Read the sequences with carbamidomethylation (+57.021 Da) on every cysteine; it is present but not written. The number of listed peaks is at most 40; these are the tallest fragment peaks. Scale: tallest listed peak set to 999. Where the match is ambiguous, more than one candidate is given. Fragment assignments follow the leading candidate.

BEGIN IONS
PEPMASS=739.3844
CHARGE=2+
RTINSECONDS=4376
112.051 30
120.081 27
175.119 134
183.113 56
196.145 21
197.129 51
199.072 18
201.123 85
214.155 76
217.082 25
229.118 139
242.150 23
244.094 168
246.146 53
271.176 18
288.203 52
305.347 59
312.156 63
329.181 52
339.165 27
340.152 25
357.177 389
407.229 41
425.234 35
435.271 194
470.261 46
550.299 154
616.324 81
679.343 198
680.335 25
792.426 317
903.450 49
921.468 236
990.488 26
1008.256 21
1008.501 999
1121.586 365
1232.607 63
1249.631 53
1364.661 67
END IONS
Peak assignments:
m/z 175.119: y1
m/z 288.203: y2
m/z 435.271: y3
m/z 550.299: y4
m/z 679.343: y5
m/z 792.426: y6
m/z 921.468: y7
m/z 1008.501: y8
m/z 1121.586: y9
m/z 1364.661: y11
m/z 229.118: b2
m/z 357.177: b3
m/z 470.261: b4
m/z 271.176: y2-NH3
m/z 903.450: y7-H2O
m/z 990.488: y8-H2O
m/z 1232.607: y10-NH3
m/z 616.324: y10-H2O++
m/z 339.165: b3-H2O
m/z 340.152: b3-NH3
m/z 201.123: a2
m/z 329.181: a3
m/z 199.072: int. SE-H2O
m/z 214.155: int. QL-CO
m/z 217.082: int. SE
m/z 242.150: int. QL
m/z 244.094: int. DQ
m/z 120.081: Imm-F
Ranked matches:
1) LDQLSELEDFLR, 0.99
Mods: none
Error: +5.6 ppm
Matched intensity: 89%
Taxon: Verticillium dahliae
Order not fixed by the main ion series: none

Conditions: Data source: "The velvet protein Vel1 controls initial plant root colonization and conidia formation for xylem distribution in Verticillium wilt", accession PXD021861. Source organism: Verticillium dahliae JR2. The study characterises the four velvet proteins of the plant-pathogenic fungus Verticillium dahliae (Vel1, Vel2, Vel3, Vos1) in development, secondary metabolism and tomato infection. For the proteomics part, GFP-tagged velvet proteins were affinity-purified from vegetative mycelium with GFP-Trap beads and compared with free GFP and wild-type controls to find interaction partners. Sample conditions: strain: JR2; material: vegetative mycelium; medium: potato dextrose medium; time: 72 h growth; extract: GFP-Trap affinity pull-down eluate. enzyme=trypsin. Run on Q Exactive HF, fragmented with HCD.